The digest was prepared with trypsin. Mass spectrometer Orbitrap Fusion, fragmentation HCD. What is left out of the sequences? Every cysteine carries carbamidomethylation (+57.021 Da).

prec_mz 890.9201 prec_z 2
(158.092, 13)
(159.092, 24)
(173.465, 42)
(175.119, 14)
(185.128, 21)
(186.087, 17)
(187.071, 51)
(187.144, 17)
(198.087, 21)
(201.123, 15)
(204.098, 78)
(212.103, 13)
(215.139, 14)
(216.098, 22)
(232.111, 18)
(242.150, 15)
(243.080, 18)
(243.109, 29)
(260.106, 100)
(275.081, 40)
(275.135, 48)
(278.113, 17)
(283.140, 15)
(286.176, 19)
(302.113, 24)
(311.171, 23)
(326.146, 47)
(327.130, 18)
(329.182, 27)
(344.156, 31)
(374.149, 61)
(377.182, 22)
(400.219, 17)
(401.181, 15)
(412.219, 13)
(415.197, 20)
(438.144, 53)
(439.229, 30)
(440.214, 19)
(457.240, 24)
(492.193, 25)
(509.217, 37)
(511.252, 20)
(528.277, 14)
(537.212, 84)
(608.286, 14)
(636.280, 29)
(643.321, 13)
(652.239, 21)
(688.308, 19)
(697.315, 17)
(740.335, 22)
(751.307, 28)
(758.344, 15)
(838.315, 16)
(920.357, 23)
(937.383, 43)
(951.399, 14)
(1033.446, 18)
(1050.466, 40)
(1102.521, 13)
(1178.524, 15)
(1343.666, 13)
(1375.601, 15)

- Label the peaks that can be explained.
  204.098 = y2+ +AN | 275.135 = y3+ +A | 260.106 = b2+ +VC | 374.149 = b3+ +N | 537.212 = b4+ +Y | 636.280 = b5+ +V | 751.307 = b6+ +D | 937.383 = b7+ +W | 1050.466 = b8+ +I | 1178.524 = b9+ +Q | 186.087 = y2-H2O+ | 187.071 = y2-NH3+ | 920.357 = b7-NH3+ | 1033.446 = b8-NH3+ | 1375.601 = b11-H2O+ | 232.111 = a2+ | 509.217 = a4+ | 608.286 = a5+ | 286.176 = internal TIA | 311.171 = internal NTI-H2O | 326.146 = internal QNT-H2O | 329.182 = internal NTI | 344.156 = internal QNT | 377.182 = internal NYV | 400.219 = internal NTIA | 401.181 = internal VDW | 415.197 = internal DWI | 438.144 = internal CNY | 457.240 = internal IQNT | 159.092 = immonium W

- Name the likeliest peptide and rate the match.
  VCNYVDWIQNTIAAN
Confidence: 99%

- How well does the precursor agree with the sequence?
  The mass error is +0.4 ppm, as the calculated m/z is 890.9198.

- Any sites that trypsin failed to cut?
  None.

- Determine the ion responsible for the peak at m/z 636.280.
  Identity of m/z 636.280: b5+ - the first 5 residues (VCNYV), charge 1+.

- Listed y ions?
  y2 and y3.